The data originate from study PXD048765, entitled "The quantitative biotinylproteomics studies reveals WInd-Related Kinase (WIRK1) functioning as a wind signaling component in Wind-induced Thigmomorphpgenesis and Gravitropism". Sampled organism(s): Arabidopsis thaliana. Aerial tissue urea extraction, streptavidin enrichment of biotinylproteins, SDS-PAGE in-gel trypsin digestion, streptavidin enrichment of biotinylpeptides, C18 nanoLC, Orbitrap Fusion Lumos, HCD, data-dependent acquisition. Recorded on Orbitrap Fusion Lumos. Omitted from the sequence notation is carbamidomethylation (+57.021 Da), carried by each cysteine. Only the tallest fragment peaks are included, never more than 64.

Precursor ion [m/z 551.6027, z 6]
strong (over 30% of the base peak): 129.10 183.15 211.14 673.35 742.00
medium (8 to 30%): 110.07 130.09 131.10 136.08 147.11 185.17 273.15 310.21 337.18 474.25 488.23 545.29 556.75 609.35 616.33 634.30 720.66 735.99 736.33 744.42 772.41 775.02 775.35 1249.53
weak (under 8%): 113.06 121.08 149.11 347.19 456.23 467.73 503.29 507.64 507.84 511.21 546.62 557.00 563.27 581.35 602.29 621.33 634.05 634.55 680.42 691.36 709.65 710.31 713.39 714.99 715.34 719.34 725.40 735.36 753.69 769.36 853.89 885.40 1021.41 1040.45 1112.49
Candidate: RIM(ox)GAAGVPLVPGYHGHEQDIDHM(ox)KSEAEK
Assignment confidence: very high, 99%
Lower-ranked matches: -
Modified residues: oxidation on M3 and oxidation on M24
Error: -1.2 ppm
Protein match: Methylcrotonoyl-CoA carboxylase subunit alpha, mitochondrial (MCCA, Q42523)
Protein's organism: Arabidopsis thaliana
Fragment assignments: 147.11 y1, 347.19 y3, 563.27 y5, 691.36 y6, 488.23 y8 2+, 602.29 y10 2+, 885.40 y15 2+, 709.65 y18 3+, 1112.49 y19 2+, 742.00 y19 3+, 775.02 y20 3+, 474.25 b4, 545.29 b5, 273.15 b5 2+, 616.33 b6, 673.35 b7, 337.18 b7 2+, 772.41 b8, 129.10 y1-H2O, 130.09 y1-NH3, 456.23 y8-CH4SO 2+, 609.35 b13-H2O 2+, 744.42 a8, 183.15 internal PL-CO, 211.14 internal PL, 310.21 internal VPL, 110.07 imm. H, 136.08 imm. Y, 775.35 y20 3+ M+1